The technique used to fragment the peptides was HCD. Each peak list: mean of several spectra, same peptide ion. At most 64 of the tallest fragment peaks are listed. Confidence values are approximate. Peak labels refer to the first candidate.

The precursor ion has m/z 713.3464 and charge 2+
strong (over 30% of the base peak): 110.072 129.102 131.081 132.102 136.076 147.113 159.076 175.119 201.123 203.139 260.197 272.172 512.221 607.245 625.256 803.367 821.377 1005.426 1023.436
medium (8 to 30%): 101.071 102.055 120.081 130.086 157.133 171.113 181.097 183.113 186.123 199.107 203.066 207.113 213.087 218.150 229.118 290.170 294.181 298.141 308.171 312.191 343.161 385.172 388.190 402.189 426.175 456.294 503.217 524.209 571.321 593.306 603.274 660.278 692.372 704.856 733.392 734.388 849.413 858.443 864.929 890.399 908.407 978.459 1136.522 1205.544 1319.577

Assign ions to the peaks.
101.071 = imm Q | 102.055 = a1 | 110.072 = imm H | 131.081 = internal SA-CO | 132.102 = y1 | 159.076 = internal SA | 171.113 = internal TP-CO | 181.097 = internal TP-H2O | 183.113 = internal IS-H2O | 199.107 = internal TP | 201.123 = internal IS | 203.066 = internal SD | 203.139 = y2 | 229.118 = internal DI | 290.170 = y3 | 402.189 = b7-H2O++ | 503.217 = b9-H2O++ | 512.221 = b9++ | 524.209 = b4 | 603.274 = b11-H2O++ | 607.245 = b5-H2O | 625.256 = b5 | 803.367 = b7-H2O | 821.377 = b7 | 890.399 = b8-H2O | 908.407 = b8 | 1005.426 = b9-H2O | 1023.436 = b9 | 1136.522 = b10 | 1205.544 = b11-H2O

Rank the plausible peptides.
1. EEQHTPVSDISAL, probability 99%

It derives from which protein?
RNA chaperone ProQ (proQ, P45577), residues 174 to 186.

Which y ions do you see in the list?
y1, y2 and y3.